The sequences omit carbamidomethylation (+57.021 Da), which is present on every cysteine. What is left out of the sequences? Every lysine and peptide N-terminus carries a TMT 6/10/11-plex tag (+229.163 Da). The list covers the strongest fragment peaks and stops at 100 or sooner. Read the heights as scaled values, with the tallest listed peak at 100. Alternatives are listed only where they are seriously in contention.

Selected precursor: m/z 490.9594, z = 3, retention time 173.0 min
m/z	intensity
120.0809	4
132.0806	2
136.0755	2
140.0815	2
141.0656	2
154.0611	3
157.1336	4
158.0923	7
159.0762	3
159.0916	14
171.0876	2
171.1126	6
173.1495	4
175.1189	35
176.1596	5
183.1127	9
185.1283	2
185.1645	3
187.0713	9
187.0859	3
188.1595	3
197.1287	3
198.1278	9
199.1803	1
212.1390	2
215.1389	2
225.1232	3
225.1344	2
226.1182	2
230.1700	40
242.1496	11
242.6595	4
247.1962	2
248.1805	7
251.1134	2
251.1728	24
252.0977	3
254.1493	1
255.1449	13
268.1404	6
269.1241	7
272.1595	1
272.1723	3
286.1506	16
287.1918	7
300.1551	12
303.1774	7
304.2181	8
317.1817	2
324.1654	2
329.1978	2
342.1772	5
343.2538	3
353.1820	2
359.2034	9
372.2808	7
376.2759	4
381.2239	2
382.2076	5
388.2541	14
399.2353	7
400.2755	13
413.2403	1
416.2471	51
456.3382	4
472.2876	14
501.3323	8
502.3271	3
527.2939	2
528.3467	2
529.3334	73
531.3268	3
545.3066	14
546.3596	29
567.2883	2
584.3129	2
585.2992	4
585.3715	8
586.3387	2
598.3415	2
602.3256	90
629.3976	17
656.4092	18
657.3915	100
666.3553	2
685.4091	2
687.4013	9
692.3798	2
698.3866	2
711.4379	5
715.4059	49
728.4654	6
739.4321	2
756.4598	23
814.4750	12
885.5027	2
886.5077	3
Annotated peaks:
m/z 175.1189: y1 +R
m/z 303.1774: y2 +Q
m/z 545.3066: y4 +EL
m/z 602.3256: y5 +G
m/z 715.4059: y6 +L
m/z 814.4750: y7 +V
m/z 416.2471: b1 +W
m/z 529.3334: b2 +L
m/z 657.3915: b3 +Q
m/z 756.4598: b4 +V
m/z 158.0923: y1-NH3
m/z 286.1506: y2-NH3
m/z 399.2353: y3-NH3
m/z 527.2939: y4-H2O
m/z 584.3129: y5-H2O
m/z 585.2992: y5-NH3
m/z 698.3866: y6-NH3
m/z 739.4321: b4-NH3
m/z 388.2541: a1
m/z 629.3976: a3
m/z 728.4654: a4
m/z 159.0762: internal GE-CO
m/z 171.1126: internal LG
m/z 187.0713: internal GE
m/z 242.1496: internal LQ
m/z 300.1551: internal LGE
m/z 413.2403: internal LGEL
m/z 159.0916: immonium W
m/z 230.1700: whole tag
ID: WLQVLGELQR (confidence 99%)
Calculated monoisotopic mass: 1469.8557 Da
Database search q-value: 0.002
Measured neutral mass: 1469.856 Da

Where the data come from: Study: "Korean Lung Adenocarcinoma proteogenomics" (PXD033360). organism=Homo sapiens. Conditions of this sample: material: lung tissue; clinical group: never-smoker lung adenocarcinoma without EGFR or ALK alteration; extract: tryptic peptides, high-pH reversed-phase fraction, global proteome; fraction: 1. Peptides were generated by digestion with trypsin. Instrument and fragmentation method: Q Exactive, HCD.